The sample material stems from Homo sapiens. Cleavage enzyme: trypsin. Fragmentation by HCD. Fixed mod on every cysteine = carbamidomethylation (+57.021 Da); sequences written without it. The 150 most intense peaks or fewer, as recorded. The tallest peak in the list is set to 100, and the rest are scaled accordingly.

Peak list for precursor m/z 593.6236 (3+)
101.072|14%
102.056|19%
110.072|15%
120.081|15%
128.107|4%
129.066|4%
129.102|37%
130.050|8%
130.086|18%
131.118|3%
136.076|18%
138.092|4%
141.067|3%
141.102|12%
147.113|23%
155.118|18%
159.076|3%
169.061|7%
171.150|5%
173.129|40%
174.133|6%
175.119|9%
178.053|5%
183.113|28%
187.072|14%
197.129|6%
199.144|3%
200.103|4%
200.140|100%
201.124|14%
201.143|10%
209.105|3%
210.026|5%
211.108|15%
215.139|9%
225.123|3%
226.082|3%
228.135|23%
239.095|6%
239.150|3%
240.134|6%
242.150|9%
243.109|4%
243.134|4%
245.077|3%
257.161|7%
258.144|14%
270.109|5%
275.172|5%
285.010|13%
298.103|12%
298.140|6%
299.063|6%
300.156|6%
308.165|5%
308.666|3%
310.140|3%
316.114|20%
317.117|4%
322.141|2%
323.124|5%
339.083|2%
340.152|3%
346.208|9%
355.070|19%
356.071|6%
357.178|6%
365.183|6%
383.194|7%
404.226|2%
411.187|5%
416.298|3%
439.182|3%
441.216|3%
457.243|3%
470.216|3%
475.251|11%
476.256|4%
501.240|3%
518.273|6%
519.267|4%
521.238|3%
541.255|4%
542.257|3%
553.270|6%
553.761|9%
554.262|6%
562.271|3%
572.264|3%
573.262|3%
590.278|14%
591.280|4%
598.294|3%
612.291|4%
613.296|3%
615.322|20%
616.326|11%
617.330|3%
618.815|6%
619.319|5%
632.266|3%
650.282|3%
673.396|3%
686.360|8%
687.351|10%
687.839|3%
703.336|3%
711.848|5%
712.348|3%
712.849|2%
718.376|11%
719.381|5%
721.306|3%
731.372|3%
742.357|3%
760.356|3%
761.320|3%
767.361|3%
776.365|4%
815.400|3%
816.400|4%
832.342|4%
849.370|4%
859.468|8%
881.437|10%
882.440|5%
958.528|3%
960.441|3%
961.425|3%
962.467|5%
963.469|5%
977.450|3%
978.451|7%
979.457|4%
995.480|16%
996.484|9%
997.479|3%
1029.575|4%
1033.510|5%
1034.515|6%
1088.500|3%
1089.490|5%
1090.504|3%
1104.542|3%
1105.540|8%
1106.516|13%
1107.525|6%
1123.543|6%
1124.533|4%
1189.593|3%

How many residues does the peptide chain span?
15 amino acid residues.

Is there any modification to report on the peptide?
No, none to report.

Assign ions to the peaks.
147.113	y1 +K
275.172	y2 +Q
138.092	y2(2+)
346.208	y3 +A
475.251	y4 +E
590.278	y5 +D
718.376	y6 +K
881.437	y7 +Y
995.480	y8 +N
1123.543	y9 +Q
562.271	y9(2+)
618.815	y10(2+) +I
711.848	y12(2+) +GE
776.365	y13(2+) +E
228.135	b2 +NL
357.178	b3 +E
1189.593	b10
129.102	y1-H2O
130.086	y1-NH3
257.161	y2-H2O
258.144	y2-NH3
457.243	y4-H2O
572.264	y5-H2O
978.451	y8-NH3
1106.516	y9-NH3
553.270	y9-H2O(2+)
553.761	y9-NH3(2+)
703.336	y12-NH3(2+)
211.108	b2-NH3
340.152	b3-NH3
767.361	b7-NH3
200.140	a2
298.103	int EGE-H2O
300.156	int LEG
316.114	int EGE
521.238	int NYKD
101.072	imm Q
102.056	imm E
136.076	imm Y
201.143	a2 M+1
317.117	int EGE M+1
476.256	y4 M+1
554.262	y9-NH3(2+) M+1
573.262	y5-H2O M+1
591.280	y5 M+1
619.319	y10(2+) M+1
712.348	y12(2+) M+1
712.849	y12(2+) M+2
719.381	y6 M+1
882.440	y7 M+1
979.457	y8-NH3 M+1
996.484	y8 M+1
997.479	y8 M+2
1107.525	y9-NH3 M+1

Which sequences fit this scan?
  NLEGEIQNYKDEAQK, 0.99

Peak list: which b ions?
b2, b3 and b10.

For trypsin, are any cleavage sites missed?
The sequence shows 1: after K10.